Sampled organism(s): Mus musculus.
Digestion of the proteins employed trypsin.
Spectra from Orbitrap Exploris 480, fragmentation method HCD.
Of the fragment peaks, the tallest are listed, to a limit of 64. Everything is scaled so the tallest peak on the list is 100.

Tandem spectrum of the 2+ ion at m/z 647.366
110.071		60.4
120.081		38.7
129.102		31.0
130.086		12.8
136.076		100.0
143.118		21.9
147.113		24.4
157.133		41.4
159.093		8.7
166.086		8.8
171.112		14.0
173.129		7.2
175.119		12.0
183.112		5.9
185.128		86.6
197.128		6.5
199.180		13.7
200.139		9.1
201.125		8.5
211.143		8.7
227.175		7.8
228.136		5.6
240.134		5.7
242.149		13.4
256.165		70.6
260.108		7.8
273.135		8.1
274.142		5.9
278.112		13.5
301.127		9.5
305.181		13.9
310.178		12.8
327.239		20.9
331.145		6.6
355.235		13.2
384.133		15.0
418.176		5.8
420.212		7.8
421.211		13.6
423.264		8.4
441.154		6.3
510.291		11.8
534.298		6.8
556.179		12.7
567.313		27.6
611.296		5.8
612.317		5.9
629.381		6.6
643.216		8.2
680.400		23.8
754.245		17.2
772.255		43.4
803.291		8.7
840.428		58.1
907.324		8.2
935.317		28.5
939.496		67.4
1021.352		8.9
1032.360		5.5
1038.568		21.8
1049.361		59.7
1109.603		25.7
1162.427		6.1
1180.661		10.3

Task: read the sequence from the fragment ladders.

The neutral mass is 1292.717 Da for the 2+ precursor at m/z 647.366.

For the y series, read from the C-terminus and start from water plus a proton (19.018):
y1 147.113: +128.095 = K
y2 310.178: +163.065 = Y
y3 423.264: +113.086 = L/I
y4 510.291: +87.027 = S
y5 567.313: +57.022 = G
y6 680.400: +113.087 = L/I
y7 840.428: +160.028 = C(+57.02)
y8 939.496: +99.068 = V
y9 1038.568: +99.072 = V
y10 1109.603: +71.035 = A
Subtracting the last y ion from MH+: 184.12 = possibly A + L/I

The b ladder begins at 1.007 (a proton) and is read from the N-terminus:
b2 185.128: +184.121 = possibly A + L/I
b3 256.165: +71.037 = A
b4 355.235: +99.070 = V

These singly charged ions give only part of the sequence: [184.121]AVVC[Carbamidomethyl]LGSLYK. L stands for leucine or isoleucine, which have the same mass.

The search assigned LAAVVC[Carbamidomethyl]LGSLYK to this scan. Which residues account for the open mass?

184.121 Da is LA, whose residues add up to 184.121.
Its calculated mass is 1292.716 Da, and the precursor gives 1292.717.

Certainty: 99%
Peaks accounted for: y(1)-H2O 129.102; y(1)-NH3 130.086; imm(Y) 136.076; internal AV-CO 143.118; y(1) 147.113; a(2) 157.133; internal AV 171.112; internal SL-CO 173.129; internal SL-H2O 183.112; b(2) 185.128; internal SL 201.125; internal AAV 242.149; b(3) 256.165; internal VC[Carbamidomethyl] 260.108; y(2) 310.178; a(4) 327.239; internal C[Carbamidomethyl]LG 331.145; b(4) 355.235; internal C[Carbamidomethyl]LGS 418.176; internal GSLY 421.211; y(3) 423.264; y(4) 510.291; y(5) 567.313; y(6) 680.400; y(7) 840.428; y(8) 939.496; y(9) 1038.568; y(10) 1109.603